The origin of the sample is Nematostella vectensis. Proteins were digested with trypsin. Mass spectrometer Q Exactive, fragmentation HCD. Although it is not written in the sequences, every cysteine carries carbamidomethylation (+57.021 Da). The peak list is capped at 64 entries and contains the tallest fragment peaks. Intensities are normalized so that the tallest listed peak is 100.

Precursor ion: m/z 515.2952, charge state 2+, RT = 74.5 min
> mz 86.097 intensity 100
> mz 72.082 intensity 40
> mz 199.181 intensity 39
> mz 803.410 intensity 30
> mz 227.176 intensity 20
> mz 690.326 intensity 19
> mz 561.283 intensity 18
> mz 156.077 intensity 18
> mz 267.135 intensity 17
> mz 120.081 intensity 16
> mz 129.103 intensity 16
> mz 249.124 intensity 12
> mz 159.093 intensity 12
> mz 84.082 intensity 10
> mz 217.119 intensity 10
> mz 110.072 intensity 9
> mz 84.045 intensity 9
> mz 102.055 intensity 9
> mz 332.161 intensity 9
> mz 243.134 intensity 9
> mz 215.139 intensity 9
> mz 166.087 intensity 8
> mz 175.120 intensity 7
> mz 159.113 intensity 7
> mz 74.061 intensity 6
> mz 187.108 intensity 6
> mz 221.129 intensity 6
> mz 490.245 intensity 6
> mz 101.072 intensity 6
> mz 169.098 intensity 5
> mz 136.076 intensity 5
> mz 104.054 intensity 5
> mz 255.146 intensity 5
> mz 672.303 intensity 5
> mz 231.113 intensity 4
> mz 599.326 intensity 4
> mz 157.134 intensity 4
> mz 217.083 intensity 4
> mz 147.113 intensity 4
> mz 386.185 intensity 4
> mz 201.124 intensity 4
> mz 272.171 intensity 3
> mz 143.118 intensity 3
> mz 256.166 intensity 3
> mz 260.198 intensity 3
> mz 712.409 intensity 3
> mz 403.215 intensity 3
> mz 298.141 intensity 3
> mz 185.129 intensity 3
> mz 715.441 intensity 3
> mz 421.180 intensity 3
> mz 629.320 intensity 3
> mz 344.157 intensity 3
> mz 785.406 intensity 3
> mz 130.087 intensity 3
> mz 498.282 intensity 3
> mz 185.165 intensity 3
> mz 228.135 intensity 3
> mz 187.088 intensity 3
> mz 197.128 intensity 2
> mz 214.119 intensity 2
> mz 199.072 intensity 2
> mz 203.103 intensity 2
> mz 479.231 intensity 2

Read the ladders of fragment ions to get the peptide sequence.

From precursor m/z 515.2952 and charge 2+, the neutral mass comes to 1028.576 Da.

Reading the y ions from the C-terminus, with water plus a proton (19.018) as the start:
y1 175.120: +156.102 = R
y3 403.215: +228.095 = a gap (could be D + L/I, or E + V, or M + P, or N + N, in either order)
y4 490.245: +87.030 = S
y5 561.283: +71.038 = A
y6 690.326: +129.043 = E
y7 803.410: +113.084 = L/I
Last y ion to MH+: 226.17 = a gap consistent with L/I + L/I

Putting the steps together: (226.17 Da)LEAS(228.095 Da)R. This is not a full sequence. Each L may be isoleucine.

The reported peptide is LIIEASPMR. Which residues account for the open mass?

226.17 Da is LI, whose residues add up to 226.168.
228.095 Da is PM, whose residues add up to 228.093.
Whole peptide: calculated 1028.569 Da, measured 1028.576.

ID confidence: firm
Ion assignments: imm(E-18) 84.045, imm(L/I) 86.097, imm(E) 102.055, imm(M) 104.054, y1 175.120, a2 199.181, int IE-28 215.139, b2 227.176, int IE 243.134, y3-17 386.185, y3 403.215, y4 490.245, y5 561.283, y6 690.326, y7-18 785.406, y7 803.410